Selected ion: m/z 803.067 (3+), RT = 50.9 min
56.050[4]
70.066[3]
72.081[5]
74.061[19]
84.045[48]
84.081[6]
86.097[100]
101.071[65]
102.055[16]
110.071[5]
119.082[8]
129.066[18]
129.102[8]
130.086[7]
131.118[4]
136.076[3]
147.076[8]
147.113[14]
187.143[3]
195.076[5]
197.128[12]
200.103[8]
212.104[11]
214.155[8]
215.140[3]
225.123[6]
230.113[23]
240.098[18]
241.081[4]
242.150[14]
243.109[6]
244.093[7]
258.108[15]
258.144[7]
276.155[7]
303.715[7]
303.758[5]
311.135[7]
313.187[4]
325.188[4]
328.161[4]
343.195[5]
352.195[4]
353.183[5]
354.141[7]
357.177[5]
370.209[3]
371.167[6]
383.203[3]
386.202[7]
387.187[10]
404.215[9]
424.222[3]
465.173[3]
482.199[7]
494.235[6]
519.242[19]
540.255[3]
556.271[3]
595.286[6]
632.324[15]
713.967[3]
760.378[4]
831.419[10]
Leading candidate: EQNQLHDQLTQLQAQLDQEK
Est. probability: 90%
Mods: none
Molecular formula: C100H163N31O38
Share of listed intensity explained: 82%
Cleavages seen: 8 of 19
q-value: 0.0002
Precursor neutral mass: 2406.179 Da
Order not fixed by the main ion series: E1-Q2, N3-Q13
Matched peaks: 74.061 y1^2 | 84.045 Imm-E-H2O | 84.081 Imm-K-NH3 | 86.097 Imm-L/I | 101.071 Imm-Q | 102.055 a1 | 110.071 Imm-H | 129.102 y1-H2O | 130.086 y1-NH3 | 147.113 y1 | 187.143 internal LT-CO | 197.128 internal LT-H2O | 200.103 internal QA | 214.155 internal QL-CO | 215.140 internal LT | 230.113 a2 | 240.098 b2-H2O | 241.081 b2-NH3 | 242.150 internal QL | 243.109 internal QN | 244.093 internal DQ | 258.108 b2 | 258.144 y2-H2O | 276.155 y2 | 313.187 internal LQA | 325.188 internal QLT-H2O | 328.161 internal QAQ | 343.195 internal QLT | 354.141 b3-H2O | 357.177 internal DQL | 370.209 internal QLQ | 371.167 internal QNQ | 386.202 y3-H2O | 387.187 y3-NH3 | 404.215 y3 | 482.199 b4-H2O | 494.235 internal QLHD | 519.242 y4 | 595.286 b5-H2O | 632.324 y5 | 760.378 y6 | 831.419 y7

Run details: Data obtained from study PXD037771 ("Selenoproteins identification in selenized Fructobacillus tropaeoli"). Sample: Fructobacillus tropaeoli. Conditions of this sample: strain: CRL 2034; material: cell-free extract; medium: MRSf; time: 24 h growth; extract: size-exclusion chromatography selenium peak fraction, trypsin digest. Cleaved with trypsin. Spectra from Q Exactive HF, fragmentation method HCD.